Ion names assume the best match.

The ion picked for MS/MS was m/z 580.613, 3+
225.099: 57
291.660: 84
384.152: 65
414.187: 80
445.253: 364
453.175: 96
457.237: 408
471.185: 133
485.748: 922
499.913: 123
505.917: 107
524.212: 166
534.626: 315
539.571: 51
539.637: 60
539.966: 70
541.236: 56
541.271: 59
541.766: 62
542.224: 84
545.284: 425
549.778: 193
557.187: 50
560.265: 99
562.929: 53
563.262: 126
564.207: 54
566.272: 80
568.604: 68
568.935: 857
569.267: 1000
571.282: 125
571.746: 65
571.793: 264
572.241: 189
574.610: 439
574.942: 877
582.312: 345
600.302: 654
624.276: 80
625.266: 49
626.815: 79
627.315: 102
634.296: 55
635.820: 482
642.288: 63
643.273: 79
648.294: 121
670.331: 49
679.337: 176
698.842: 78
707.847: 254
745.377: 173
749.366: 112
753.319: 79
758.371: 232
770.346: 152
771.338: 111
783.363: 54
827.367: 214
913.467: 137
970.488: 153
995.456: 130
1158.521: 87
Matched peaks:
* 485.748 = y9++
* 574.942 = precursor-NH3+++
* 600.302 = y11++
* 635.820 = y12++
* 574.610 = precursor-H2O+++
* 457.237 = y8++
* 445.253 = y4
* 582.312 = y5
* 827.367 = b9
* 549.778 = y10++
* 745.377 = y6
* 524.212 = b6-NH3
* 970.488 = y9
* 770.346 = b8
* 913.467 = y8
* 995.456 = b11
* 499.913 = y15+++
* 648.294 = b13++
* 749.366 = y15++
* 627.315 = y12-H2O++ 13C
* 453.175 = b5-NH3
* 1158.521 = b12
* 291.660 = y5++
* 624.276 = b7-H2O
* 626.815 = y12-H2O++
* 753.319 = b8-NH3
* 698.842 = y14++
* 384.152 = b4-NH3
* 642.288 = b7
* 225.099 = b2-H2O
* 541.236 = b6
* 783.363 = b16++
* 625.266 = b7-NH3
* 670.331 = y13++
Hits:
  QNTGS(-h2o)ATQGPAYHGVNR: 0.75
  QNT(-h2o)GSATQGPAYHGVNR: 0.10
Localization is not certain.
Measured neutral mass: 1738.817 Da

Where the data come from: Material from Mus musculus was analysed. Experimental condition: strain: mouse embryonic stem cells; material: nuclear extract; treatment: DSSO cross-linking; extract: anti-ARID1A immunoprecipitation, high-pH reversed-phase fractionated. Proteins were cut into peptides with trypsin. Measured on Orbitrap Fusion Lumos (CID).